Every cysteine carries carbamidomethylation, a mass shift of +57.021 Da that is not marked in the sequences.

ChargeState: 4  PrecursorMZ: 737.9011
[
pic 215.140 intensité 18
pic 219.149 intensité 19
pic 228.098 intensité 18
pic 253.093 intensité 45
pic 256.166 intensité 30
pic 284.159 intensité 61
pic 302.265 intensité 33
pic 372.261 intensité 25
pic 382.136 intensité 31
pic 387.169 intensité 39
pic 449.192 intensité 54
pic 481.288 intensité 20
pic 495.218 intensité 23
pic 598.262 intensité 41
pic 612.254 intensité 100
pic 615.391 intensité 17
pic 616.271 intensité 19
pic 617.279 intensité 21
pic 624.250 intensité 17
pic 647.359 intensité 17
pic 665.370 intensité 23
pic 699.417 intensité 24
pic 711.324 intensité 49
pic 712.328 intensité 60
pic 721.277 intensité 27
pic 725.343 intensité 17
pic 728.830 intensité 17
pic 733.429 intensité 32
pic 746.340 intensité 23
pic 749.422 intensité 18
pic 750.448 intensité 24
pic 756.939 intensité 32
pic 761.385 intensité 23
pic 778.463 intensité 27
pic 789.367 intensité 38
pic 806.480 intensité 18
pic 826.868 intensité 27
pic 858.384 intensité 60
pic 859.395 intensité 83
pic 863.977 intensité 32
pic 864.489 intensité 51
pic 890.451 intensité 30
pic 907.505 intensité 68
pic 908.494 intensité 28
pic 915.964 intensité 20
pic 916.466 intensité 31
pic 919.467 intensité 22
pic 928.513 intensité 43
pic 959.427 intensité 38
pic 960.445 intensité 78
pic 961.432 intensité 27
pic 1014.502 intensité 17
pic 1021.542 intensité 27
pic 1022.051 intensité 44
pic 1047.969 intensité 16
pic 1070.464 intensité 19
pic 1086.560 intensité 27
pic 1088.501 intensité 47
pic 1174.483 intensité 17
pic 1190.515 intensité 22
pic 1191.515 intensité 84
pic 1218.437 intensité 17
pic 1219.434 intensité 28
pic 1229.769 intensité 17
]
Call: QRPVPSIEWEDVDGAVDRLLVGLEKK - 0.90
Modified residues: none
Elemental formula: C131H214N36O41
Calculated monoisotopic mass: 2947.5767 Da
Precursor error: -0.5 ppm
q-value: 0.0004
Source protein: FtsH protease (FTSH, D8LBE1)
Stretches of unproven order: Q1-V4, P5-S6, G14-K26
Peaks accounted for:
b4 481.288
b6-H2O 647.359
b6 665.370
y13(2+) 699.417
y14(2+) 756.939
b7 778.463
y15(2+) 806.480
y16(2+) 863.977
b8 907.505
y17(2+) 928.513
y18(2+) 1021.542
y18(2+) M+1 1022.051

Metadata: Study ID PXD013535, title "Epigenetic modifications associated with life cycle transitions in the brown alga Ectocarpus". Organism: Ectocarpus siliculosus. The study surveys histone post-translational modifications in the brown alga Ectocarpus by mass spectrometry of gel-purified histones. It combines this census with ChIP-seq and RNA-seq of sporophyte and gametophyte generations to relate histone marks to generation-biased gene expression. The deposited runs are identification runs. The sample: strain: Ec32; material: histones from isolated nuclei; extract: acid-extracted histones, SDS-PAGE gel band, protease digest. Proteins were cut into peptides with trypsin. Precursors were fragmented using HCD; instrument: Q Exactive HF-X.